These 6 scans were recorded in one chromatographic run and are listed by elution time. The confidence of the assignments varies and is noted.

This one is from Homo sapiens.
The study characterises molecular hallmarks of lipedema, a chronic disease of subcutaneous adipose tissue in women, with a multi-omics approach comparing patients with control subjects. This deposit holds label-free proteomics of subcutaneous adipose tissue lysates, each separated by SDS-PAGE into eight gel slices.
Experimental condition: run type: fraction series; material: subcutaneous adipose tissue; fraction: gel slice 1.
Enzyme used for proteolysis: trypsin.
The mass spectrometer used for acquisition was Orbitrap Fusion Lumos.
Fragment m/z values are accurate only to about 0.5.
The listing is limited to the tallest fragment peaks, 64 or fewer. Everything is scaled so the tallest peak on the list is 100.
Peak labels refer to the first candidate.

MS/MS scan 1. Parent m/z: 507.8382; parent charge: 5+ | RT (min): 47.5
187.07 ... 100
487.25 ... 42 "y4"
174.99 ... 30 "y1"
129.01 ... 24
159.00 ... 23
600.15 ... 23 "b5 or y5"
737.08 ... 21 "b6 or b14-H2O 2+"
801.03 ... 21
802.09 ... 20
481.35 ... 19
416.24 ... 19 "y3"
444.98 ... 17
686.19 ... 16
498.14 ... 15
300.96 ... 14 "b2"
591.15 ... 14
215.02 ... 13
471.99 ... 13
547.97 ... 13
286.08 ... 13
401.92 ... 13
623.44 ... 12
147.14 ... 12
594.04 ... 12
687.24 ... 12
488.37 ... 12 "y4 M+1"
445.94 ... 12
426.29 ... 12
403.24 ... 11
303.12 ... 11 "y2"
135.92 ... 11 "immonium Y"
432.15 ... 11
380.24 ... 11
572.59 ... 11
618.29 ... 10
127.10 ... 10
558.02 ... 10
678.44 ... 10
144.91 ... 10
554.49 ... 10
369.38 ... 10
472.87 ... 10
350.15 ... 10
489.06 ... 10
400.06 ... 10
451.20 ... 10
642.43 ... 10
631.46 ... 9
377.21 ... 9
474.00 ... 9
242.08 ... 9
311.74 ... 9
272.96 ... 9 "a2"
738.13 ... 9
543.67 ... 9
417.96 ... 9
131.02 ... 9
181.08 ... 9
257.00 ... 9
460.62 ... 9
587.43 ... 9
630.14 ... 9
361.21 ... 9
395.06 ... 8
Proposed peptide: HYEAVHDAGN(deam)DSGHGGESNLALKR - 0.50; or HYEAVHDAGNDSGHGGESN(deam)LALKR - 0.35
Too few site-determining ions to place the modification firmly.

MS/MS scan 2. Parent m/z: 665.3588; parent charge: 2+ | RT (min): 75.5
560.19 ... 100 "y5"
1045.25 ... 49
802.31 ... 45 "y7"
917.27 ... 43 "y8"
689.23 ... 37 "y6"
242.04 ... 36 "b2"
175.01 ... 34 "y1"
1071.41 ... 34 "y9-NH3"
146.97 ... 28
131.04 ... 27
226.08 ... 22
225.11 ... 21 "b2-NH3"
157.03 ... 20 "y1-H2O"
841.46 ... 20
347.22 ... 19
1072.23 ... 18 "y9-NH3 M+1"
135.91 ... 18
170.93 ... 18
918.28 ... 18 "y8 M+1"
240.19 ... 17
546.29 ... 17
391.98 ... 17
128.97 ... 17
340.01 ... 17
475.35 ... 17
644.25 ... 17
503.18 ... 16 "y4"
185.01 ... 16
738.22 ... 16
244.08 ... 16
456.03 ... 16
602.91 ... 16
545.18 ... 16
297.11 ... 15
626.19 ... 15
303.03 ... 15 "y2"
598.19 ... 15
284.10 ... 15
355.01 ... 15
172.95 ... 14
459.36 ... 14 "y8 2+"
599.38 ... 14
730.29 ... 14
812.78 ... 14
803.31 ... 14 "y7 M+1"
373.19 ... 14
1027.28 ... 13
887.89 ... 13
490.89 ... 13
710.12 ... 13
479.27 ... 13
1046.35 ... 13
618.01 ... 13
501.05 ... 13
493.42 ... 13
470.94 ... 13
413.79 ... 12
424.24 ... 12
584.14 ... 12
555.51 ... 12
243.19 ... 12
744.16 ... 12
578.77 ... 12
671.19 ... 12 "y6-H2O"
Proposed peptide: LQK(carb)DLEGLSQR - 0.90
PTMs: carbamylation on K3
Elemental formula: C55H96N18O20
Order not shown by the fragments: L1-Q2, L8-S9

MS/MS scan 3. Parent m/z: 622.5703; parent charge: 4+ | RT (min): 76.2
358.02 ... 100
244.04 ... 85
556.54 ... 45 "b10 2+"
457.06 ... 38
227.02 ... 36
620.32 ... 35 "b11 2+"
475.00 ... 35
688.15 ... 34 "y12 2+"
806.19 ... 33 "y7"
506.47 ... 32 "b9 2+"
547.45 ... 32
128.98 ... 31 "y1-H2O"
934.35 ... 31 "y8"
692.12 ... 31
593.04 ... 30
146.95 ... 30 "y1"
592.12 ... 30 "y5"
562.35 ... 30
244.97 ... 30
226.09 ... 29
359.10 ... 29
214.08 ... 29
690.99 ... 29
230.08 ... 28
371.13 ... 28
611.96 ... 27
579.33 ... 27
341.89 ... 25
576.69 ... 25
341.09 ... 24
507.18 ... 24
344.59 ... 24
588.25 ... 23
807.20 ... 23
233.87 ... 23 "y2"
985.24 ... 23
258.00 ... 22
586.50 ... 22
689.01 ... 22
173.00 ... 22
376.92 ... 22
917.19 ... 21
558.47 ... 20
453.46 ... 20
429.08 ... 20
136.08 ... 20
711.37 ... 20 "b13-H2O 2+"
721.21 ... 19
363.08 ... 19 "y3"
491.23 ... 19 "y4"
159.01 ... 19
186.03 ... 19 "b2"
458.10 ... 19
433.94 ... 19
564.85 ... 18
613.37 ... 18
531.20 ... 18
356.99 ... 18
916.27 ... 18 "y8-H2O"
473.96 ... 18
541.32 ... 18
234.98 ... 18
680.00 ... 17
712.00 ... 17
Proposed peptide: KGNKEPNPM(ox)VQLSIQDVTQESK at M+1 - 0.95
PTMs: oxidation on M9
Elemental formula: C104H176N30O38S
Order not shown by the fragments: K1-G2, N3-M9, L12-I14, D16-V17

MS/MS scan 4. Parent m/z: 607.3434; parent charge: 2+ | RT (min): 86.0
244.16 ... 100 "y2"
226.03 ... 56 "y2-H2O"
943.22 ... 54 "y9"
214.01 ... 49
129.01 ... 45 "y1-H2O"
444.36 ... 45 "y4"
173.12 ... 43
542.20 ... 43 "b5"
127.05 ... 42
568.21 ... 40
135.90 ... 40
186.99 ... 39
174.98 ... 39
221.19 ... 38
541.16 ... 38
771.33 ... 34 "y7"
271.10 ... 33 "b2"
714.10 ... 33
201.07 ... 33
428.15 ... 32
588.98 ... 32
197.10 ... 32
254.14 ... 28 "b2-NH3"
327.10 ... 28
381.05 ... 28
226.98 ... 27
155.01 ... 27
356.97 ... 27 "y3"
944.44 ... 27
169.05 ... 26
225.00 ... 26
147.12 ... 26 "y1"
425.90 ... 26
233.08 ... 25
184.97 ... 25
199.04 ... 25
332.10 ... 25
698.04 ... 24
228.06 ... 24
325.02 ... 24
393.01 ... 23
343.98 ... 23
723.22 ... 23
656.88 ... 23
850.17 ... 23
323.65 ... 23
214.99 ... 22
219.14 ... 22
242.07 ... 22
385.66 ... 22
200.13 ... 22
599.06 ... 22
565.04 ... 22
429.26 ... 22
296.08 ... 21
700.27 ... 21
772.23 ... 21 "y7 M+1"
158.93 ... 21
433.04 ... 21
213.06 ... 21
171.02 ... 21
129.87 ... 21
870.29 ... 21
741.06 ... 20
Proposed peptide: VK(carb)GDVDISLPK - 0.90
PTMs: carbamylation on K2
Elemental formula: C53H92N14O18
Order not shown by the fragments: V1-K2, G3-D4, D6-I7

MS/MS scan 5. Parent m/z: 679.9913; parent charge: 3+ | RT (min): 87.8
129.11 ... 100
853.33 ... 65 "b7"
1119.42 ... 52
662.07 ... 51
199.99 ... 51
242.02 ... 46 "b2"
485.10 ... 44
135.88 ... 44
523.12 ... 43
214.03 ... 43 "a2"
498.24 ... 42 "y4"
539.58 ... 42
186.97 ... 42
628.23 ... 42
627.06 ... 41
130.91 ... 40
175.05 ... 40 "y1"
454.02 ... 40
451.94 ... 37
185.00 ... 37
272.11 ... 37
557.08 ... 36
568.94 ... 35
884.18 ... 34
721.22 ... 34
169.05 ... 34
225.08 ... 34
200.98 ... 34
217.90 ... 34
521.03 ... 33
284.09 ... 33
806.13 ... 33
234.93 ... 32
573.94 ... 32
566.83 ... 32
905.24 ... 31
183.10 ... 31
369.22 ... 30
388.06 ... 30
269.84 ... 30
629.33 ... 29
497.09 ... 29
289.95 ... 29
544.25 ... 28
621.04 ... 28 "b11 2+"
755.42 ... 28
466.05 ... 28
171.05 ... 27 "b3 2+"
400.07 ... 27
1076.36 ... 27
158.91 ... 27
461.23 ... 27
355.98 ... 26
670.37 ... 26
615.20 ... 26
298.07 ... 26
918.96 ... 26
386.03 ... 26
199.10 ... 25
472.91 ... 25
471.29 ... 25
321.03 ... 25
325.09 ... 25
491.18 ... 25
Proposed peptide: IQVSM(ox)MFDGQSAVEVHSR at M+1 - 0.35; or IQVSMM(ox)FDGQSAVEVHSR at M+1 - 0.25
Too few site-determining ions to place the modification firmly.

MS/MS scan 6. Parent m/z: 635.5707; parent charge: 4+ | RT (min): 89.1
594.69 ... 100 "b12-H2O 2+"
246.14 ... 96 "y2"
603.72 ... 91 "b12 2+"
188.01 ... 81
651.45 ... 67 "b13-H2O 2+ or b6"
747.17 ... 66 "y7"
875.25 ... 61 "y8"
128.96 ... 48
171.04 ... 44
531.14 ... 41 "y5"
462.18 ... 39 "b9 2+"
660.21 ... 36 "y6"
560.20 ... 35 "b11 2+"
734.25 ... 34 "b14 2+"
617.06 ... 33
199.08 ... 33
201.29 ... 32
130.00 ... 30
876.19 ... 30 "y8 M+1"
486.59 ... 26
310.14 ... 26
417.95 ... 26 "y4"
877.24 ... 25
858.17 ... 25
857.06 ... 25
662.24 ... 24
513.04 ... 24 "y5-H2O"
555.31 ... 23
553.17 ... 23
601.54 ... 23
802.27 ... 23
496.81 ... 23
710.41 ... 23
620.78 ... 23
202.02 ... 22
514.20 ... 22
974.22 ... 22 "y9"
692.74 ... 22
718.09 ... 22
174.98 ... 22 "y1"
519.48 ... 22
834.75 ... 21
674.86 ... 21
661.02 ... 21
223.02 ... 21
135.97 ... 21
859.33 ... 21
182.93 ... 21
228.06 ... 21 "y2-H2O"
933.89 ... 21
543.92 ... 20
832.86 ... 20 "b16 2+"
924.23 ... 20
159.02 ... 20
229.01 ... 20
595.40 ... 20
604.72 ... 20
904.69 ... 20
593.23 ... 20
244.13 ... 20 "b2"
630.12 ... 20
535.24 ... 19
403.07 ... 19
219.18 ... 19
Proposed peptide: KN(deam)GNHVANSPVSIM(ox)VVQSEIGDAR - 0.95
PTMs: deamidation on N2 and oxidation on M14
Elemental formula: C105H175N33O38S
Order not shown by the fragments: K1-N2, G3-S9, P10-V11, I13-M14, G21-D22